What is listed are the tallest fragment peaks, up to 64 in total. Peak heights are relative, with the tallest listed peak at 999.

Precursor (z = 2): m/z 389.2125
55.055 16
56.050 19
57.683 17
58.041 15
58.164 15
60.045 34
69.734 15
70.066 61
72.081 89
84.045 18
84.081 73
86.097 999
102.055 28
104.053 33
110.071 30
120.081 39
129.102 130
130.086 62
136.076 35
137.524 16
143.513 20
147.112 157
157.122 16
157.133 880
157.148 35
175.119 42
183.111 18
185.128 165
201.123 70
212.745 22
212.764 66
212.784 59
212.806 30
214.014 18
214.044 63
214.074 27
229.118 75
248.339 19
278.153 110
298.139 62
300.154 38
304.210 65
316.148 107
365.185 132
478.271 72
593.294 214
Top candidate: ALDLSMK (99%)
PTMs: none | Elemental formula: C33H60N8O11S | Precursor error: +0.3 ppm | Cleavages seen: 5 of 6 | Observed mass: 776.410 Da | Residues the ladder does not order: A1-L2
Identified fragments: 60.05 (imm S), 84.08 (imm K-NH3), 86.10 (imm L/I), 104.05 (imm M), 129.10 (y1-H2O), 130.09 (y1-NH3), 147.11 (y1), 157.13 (a2), 183.11 (int(LS-H2O)), 185.13 (b2), 201.12 (int(LS)), 229.12 (int(LD)), 278.15 (y2), 298.14 (int(DLS-H2O)), 300.15 (b3), 316.15 (int(DLS)), 365.19 (y3), 478.27 (y4), 593.29 (y5)

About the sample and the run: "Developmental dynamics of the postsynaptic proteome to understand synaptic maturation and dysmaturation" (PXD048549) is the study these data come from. Species listed for the study: Callithrix jacchus and Mus musculus. Recorded for this sample: health: normal; time: adult; extract: postsynaptic density fraction. Digestion enzyme: trypsin. Instrument: Q Exactive HF-X (fragmentation by HCD).